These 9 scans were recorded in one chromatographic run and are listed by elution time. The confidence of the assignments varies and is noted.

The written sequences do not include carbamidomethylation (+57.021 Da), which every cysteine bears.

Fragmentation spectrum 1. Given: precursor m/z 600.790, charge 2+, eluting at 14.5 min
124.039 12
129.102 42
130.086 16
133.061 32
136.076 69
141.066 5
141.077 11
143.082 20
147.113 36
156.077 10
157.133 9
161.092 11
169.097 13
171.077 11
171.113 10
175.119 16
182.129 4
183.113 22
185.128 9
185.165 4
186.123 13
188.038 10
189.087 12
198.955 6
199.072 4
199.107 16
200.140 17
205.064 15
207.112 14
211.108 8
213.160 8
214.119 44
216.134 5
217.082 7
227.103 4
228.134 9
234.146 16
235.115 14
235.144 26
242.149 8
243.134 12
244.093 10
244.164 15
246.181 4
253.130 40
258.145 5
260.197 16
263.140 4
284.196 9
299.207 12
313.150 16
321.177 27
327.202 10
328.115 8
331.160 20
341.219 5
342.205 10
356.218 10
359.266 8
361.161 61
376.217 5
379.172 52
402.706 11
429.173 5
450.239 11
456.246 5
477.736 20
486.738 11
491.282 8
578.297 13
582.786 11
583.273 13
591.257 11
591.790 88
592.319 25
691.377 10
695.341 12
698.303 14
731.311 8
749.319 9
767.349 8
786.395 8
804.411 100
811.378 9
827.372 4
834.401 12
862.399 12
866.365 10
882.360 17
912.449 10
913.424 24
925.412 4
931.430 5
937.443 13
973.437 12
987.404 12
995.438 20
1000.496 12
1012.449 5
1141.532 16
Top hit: ESEYIQGM(+15.99)VK with an M+1 precursor, high
Modifications: oxidation on M8
Order not fixed by the main ion series: E1-S2, E3-Y4, G7-M8
Fragment matches:
y1-H2O: 129.102
y1-NH3: 130.086
imm. Y: 136.076
y1: 147.113
a2: 189.087
b2-H2O: 199.072
b2: 217.082
y2: 246.181
b3-H2O: 328.115
y4: 450.239
y5: 578.297
y6: 691.377

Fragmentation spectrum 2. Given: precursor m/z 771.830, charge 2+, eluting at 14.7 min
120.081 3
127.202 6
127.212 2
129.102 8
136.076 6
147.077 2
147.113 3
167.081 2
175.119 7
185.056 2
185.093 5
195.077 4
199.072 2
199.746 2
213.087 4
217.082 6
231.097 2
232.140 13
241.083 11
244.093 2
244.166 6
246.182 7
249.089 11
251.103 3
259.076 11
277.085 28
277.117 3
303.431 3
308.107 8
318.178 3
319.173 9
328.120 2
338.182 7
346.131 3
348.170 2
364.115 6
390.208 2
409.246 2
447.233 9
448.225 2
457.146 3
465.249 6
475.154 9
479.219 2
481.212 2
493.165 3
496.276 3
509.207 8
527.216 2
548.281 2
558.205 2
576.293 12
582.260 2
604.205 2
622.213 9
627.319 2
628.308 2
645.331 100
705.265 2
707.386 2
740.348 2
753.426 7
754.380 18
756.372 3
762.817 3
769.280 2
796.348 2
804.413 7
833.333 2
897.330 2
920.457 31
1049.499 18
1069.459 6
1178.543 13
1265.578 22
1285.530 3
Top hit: M(+15.99)ESEEFQPTGASGR with an M+1 precursor, very high
Modifications: oxidation on M1
Protein: MAM and LDL-receptor class A domain-containing protein 1 (MALRD1, A0A2B4S394)
Order not fixed by the main ion series: M1-E2
Fragment matches:
imm. F: 120.081
y1: 175.119
int. ES-H2O: 199.072
b2-CH4SO: 213.087
int. ES: 217.082
y2: 232.140
a2: 249.089
b2-H2O: 259.076
b2: 277.085
int. EF: 277.117
y3: 319.173
b3: 364.115
y4: 390.208
y5: 447.233
b4-H2O: 475.154
b4: 493.165
y6: 548.281
b5-CH4SO: 558.205
y7-H2O: 627.319
y7-NH3: 628.308
y7: 645.331
y8-NH3: 756.372
p-NH3^2: 762.817
b6: 769.280
b7-CH4SO: 833.333
b7: 897.330
y9: 920.457
y10: 1049.499
y11: 1178.543
y12: 1265.578

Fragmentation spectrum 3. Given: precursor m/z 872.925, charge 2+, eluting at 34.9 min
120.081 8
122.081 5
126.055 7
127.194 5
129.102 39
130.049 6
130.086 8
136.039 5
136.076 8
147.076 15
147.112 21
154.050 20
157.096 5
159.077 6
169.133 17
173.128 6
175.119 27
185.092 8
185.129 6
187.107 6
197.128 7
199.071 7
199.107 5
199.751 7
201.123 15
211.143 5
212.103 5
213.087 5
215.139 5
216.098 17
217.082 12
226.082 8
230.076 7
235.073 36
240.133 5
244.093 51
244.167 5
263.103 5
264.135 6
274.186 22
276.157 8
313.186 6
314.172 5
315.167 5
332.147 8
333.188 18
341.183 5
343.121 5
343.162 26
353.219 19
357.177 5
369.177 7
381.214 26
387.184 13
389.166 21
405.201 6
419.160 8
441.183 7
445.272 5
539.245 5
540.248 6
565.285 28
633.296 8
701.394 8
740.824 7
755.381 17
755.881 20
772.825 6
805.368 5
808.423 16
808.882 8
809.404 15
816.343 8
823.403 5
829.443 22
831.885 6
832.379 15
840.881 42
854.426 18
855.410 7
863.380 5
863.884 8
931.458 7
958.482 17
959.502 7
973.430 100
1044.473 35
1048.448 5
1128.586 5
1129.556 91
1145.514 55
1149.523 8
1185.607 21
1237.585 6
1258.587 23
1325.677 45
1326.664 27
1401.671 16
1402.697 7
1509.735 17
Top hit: NEVSEGGIEGAAANAQVK with an M+1 precursor, high
Modifications: none
Protein: Dynactin subunit 1 (dctn1, A0A2B4SRE5)
Order not fixed by the main ion series: N1-E2, S4-E5, G7-I8, G10-A11, A12-N14, A15-V17
Fragment matches:
y1-H2O: 129.102
y1-NH3: 130.086
y1: 147.112
a2: 216.098
b2-H2O: 226.082
b2: 244.093
a3: 315.167
b3: 343.162
y4: 445.272
y7: 701.394
y9: 829.443
y10: 958.482
y12: 1128.586
y13: 1185.607
y15: 1401.671

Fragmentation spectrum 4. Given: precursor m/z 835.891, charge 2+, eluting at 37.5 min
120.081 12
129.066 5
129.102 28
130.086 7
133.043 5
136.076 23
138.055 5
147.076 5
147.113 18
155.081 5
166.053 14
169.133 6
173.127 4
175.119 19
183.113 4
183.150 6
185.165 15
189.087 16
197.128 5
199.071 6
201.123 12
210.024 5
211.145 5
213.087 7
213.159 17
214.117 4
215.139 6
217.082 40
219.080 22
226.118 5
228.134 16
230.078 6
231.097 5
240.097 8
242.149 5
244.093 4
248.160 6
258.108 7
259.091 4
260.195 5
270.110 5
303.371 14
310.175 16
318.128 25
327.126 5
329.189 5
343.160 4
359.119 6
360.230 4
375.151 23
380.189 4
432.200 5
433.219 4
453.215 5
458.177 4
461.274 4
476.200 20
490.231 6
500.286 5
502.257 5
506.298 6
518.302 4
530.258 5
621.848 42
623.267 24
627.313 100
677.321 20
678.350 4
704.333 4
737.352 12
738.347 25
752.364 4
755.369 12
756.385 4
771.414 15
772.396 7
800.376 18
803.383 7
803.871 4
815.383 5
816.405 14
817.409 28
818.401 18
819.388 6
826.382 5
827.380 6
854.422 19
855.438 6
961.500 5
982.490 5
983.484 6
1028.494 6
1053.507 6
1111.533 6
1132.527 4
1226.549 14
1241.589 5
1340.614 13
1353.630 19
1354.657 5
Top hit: SELNDQEVQPGYYK with an M+1 precursor, low; or SELNDEQVQPGYYK with an M+1 precursor, low
Fragment matches for the leading candidate:
y1-H2O: 129.102
y1-NH3: 130.086
imm. Y: 136.076
y1: 147.113
a2: 189.087
b2-H2O: 199.071
b2: 217.082
y2: 310.175
int. LND: 343.160
y4: 530.258
y5: 627.313
y6-NH3: 738.347
y6: 755.369
p-H2O^2: 826.382
y8: 983.484
y9: 1111.533
y10: 1226.549
y11: 1340.614

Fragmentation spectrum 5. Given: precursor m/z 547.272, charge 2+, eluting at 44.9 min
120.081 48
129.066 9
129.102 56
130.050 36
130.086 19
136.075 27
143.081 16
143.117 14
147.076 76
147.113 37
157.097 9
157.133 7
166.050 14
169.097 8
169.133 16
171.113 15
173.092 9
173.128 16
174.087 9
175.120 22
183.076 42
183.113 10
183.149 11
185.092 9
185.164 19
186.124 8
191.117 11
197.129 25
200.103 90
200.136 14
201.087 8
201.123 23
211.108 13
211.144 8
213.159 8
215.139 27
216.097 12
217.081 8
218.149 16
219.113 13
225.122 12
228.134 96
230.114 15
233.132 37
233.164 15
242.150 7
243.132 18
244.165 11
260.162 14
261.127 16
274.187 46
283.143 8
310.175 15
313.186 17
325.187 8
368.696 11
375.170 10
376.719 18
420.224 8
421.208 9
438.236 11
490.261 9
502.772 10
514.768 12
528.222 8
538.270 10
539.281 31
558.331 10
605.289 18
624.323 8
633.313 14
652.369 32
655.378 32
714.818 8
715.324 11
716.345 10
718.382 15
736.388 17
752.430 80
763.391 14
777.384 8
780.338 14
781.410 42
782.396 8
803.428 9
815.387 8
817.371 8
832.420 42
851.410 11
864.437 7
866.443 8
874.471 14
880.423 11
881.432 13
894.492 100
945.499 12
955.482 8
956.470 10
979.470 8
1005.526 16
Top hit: M(+15.99)LNLDTDVR with an M+1 precursor, high
Modifications: oxidation on M1
Order not fixed by the main ion series: T6-D7
Fragment matches:
y1: 175.120
b2-CH4SO: 197.129
a2: 233.132
b2: 261.127
y2: 274.187
b3: 375.170
y4: 490.261
b5-CH4SO: 539.281
y5: 605.289
y7-NH3: 815.387
y7: 832.420
y8: 945.499

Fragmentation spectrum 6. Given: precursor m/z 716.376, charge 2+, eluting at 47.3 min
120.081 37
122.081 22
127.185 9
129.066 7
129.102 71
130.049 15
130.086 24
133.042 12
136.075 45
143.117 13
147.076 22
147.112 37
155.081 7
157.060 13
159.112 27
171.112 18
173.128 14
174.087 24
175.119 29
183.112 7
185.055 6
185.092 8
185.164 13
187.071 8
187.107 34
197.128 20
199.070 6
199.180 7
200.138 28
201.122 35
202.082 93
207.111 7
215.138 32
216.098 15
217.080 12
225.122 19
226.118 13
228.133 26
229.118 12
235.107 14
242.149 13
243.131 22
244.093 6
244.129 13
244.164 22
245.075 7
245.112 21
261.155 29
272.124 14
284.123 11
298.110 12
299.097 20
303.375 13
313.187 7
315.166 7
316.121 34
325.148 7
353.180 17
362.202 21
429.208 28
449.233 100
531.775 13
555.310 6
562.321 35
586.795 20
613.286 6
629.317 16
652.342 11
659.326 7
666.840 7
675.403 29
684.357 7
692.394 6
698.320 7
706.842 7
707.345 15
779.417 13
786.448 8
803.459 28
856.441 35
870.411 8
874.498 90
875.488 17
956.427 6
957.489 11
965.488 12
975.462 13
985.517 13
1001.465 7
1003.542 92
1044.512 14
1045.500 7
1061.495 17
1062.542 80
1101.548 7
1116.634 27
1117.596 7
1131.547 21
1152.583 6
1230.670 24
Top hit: SVISSTPSEDALPK with an M+1 precursor, high
Modifications: none
Order not fixed by the main ion series: S1-V2, P7-L12
Fragment matches:
y1-H2O: 129.102
y1-NH3: 130.086
y1: 147.112
a2: 159.112
b2: 187.107
y2: 244.164
y8: 856.441
b9-H2O: 870.411
y9: 957.489
y10: 1044.512
y11: 1131.547

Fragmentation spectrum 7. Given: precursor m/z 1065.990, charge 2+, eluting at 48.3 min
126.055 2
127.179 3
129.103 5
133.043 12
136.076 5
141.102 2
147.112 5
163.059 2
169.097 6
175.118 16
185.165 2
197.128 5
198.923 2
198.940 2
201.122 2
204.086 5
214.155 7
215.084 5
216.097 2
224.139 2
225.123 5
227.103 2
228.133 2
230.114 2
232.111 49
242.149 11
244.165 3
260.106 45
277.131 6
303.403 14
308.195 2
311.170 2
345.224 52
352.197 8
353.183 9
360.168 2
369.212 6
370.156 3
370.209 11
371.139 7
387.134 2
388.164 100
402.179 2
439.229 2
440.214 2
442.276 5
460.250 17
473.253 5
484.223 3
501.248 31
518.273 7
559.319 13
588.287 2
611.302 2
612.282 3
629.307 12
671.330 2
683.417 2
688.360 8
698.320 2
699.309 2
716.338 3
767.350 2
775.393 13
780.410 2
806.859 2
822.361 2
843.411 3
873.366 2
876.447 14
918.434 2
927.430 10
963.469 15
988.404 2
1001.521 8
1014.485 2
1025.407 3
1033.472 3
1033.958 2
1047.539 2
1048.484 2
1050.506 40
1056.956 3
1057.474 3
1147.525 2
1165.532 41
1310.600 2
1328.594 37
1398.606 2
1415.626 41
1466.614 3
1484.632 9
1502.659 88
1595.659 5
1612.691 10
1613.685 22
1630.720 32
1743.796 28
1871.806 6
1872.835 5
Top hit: CVQLQSSYDSSVSEVDGLR with an M+2 precursor, high
Modifications: only the fixed ones
Order not fixed by the main ion series: C1-V2, S7-V12, G17-L18
Fragment matches:
a1: 133.043
imm. Y: 136.076
y1: 175.118
a2: 232.111
b2: 260.106
y3: 345.224
a3: 360.168
b3-H2O: 370.156
int. QLQ: 370.209
b3-NH3: 371.139
b3: 388.164
y4: 460.250
a4: 473.253
b4-NH3: 484.223
b4: 501.248
y5: 559.319
b5-NH3: 612.282
b5: 629.307
y6-NH3: 671.330
y6: 688.360
b6-NH3: 699.309
b6: 716.338
y7: 775.393

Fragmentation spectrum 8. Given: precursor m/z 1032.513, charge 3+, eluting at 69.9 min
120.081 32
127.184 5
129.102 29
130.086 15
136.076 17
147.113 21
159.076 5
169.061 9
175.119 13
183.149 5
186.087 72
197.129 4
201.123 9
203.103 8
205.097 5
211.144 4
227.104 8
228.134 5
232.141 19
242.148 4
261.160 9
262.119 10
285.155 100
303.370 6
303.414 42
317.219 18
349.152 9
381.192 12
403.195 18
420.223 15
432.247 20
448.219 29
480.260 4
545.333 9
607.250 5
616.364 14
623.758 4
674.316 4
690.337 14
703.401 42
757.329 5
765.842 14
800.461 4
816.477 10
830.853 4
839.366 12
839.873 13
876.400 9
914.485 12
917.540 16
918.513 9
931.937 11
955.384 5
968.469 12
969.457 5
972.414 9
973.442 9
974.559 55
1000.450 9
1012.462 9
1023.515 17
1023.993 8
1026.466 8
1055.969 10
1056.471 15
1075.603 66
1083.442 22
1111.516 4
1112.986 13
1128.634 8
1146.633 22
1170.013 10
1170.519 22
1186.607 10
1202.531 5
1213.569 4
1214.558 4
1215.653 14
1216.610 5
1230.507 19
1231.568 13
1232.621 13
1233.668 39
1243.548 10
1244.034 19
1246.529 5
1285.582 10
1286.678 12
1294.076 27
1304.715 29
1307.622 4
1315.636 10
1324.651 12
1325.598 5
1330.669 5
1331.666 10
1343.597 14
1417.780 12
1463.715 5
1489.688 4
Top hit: GQVYPEGNQSNNNQFLASATGTISAIDGLK with an M+1 precursor, high
Modifications: none
Order not fixed by the main ion series: G1-Q2, P5-E6, G7-Q9, S10-F15, G28-L29
Fragment matches:
imm. F: 120.081
y1-H2O: 129.102
y1-NH3: 130.086
imm. Y: 136.076
y1: 147.113
int. AS: 159.076
b2-NH3: 169.061
b2: 186.087
int. IS: 201.123
int. PE: 227.104
int. QV: 228.134
int. FL: 261.160
b3: 285.155
y3: 317.219
a4: 420.223
y4: 432.247
b4: 448.219
y5: 545.333
y6: 616.364
b6: 674.316
y7: 703.401
y8: 816.477
y9: 917.540
b9: 973.442
y10: 974.559
y11: 1075.603
y12-H2O: 1128.634
y12: 1146.633
y13-H2O: 1215.653
y13: 1233.668
y14-H2O: 1286.678
y14: 1304.715
y26-NH3^2: 1315.636
y15: 1417.780

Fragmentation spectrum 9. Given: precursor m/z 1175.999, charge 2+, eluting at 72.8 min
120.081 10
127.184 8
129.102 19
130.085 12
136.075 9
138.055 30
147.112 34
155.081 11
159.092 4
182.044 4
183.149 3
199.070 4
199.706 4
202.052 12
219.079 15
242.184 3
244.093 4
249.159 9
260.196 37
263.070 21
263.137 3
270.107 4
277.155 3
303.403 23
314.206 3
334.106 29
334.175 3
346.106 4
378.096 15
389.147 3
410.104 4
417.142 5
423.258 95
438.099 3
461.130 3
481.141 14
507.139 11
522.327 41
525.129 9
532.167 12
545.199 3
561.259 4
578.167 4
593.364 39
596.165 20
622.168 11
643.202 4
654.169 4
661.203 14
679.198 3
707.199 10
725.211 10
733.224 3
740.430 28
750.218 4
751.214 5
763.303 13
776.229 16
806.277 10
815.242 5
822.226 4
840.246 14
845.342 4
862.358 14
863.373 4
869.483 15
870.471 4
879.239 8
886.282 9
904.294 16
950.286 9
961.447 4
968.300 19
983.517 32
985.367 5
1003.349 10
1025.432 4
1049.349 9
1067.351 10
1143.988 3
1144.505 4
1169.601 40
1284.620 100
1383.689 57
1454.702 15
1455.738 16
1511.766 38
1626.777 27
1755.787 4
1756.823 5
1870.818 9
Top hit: AMDMDEDGTVDWNEFAVYLK with an M+2 precursor, high
Modifications: none
Order not fixed by the main ion series: A1-T9, N13-E14
Fragment matches:
imm. F: 120.081
y1-H2O: 129.102
y1-NH3: 130.085
imm. Y: 136.075
y1: 147.112
imm. W: 159.092
y2-H2O: 242.184
int. NE: 244.093
int. YL-CO: 249.159
y2: 260.196
int. VY: 263.137
int. YL: 277.155
int. AVY: 334.175
y3: 423.258
y4: 522.327
int. DWNE: 545.199
y5: 593.364
y6: 740.430
y8: 983.517
y9: 1169.601
y10: 1284.620
y11: 1383.689

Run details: Proteins were proteolysed with trypsin. The method of fragmentation was HCD.